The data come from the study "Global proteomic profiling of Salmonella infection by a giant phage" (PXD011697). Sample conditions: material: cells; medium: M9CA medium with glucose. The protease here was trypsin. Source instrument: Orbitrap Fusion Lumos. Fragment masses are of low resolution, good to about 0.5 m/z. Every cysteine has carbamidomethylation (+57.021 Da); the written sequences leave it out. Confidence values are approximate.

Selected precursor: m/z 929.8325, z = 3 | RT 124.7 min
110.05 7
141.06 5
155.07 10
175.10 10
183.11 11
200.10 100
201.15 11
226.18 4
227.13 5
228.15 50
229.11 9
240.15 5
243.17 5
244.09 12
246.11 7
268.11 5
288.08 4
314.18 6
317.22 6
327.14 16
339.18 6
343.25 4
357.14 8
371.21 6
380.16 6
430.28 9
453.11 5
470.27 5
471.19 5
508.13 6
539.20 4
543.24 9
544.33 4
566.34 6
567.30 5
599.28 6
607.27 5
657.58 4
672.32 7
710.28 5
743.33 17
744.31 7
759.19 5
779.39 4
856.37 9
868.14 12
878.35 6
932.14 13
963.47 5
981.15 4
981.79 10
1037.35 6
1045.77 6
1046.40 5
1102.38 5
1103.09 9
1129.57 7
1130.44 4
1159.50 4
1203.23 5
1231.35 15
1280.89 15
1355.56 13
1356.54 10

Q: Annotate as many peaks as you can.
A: 175.10 [y1] | 246.11 [y2] | 317.22 [y3] | 430.28 [y4] | 543.24 [y5] | 672.32 [y6] | 743.33 [y7] | 856.37 [y8] | 1129.57 [y10] | 1355.56 [y12] | 868.14 [y15++] | 932.14 [y17++] | 981.79 [y18++] | 1231.35 [y23++] | 1280.89 [y24++] | 228.15 [b2] | 327.14 [b3] | 471.19 [b5] | 453.11 [b5-H2O] | 566.34 [b6-H2O] | 200.10 [a2] | 110.05 [Imm-H] | 744.31 [y7 iso1] | 1130.44 [y10 iso1] | 1356.54 [y12 iso1]

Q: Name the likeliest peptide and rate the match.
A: NIVGSLLEVGAHNQPESWIAELLAAR, 99%

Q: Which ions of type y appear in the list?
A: y1, y2, y3, y4, y5, y6, y7, y8, y10, y12, y15, y17, y18, y23 and y24.

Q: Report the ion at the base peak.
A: m/z 200.10 is identified as a2, representing the first 2 residues (NI), charge 1+, minus CO.

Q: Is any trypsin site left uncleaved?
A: No.

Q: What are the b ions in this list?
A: b2, b3 and b5.